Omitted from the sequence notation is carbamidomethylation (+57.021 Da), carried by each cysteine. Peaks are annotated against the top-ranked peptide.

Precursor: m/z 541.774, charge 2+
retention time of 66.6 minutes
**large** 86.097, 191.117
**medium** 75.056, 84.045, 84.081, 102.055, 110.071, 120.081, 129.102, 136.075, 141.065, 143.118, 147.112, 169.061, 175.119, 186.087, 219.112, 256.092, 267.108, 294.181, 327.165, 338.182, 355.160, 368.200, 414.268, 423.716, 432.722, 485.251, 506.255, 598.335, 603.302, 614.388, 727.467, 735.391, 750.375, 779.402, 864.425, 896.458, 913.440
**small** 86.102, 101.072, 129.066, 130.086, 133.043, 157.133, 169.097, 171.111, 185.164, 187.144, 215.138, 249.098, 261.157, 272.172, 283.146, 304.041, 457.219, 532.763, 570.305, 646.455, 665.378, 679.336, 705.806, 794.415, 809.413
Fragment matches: 84.045 (imm. E-H2O); 86.097 (imm. L/I); 102.055 (imm. E); 110.071 (imm. H); 120.081 (imm. F); 136.075 (imm. Y); 175.119 (y_1); 191.117 (a_2); 219.112 (b_2); 249.098 (internal-EH-H2O); 267.108 (internal-EH); 338.182 (y_2); 368.200 (y_5++); 423.716 (y_6-H2O++); 432.722 (y_6++); 485.251 (y_3); 506.255 (y_7++); 532.763 (parent-H2O++); 598.335 (y_4); 735.391 (y_5); 864.425 (y_6)
Peptide matches:
1. AFEHIFYR [very strong]
Theoretical neutral mass: 1081.5345 Da
Bond coverage: 7 of 7
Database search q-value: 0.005
Residues whose order the peaks leave open: none

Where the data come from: The sample: organism: Loripes orbiculatus with symbionts (Candidatus Thiodiazotropha taylori, Shewanella sp.); material: gill tissue; setting: intertidal seagrass sediment. Protease used: trypsin. Acquired on Q Exactive HF with HCD.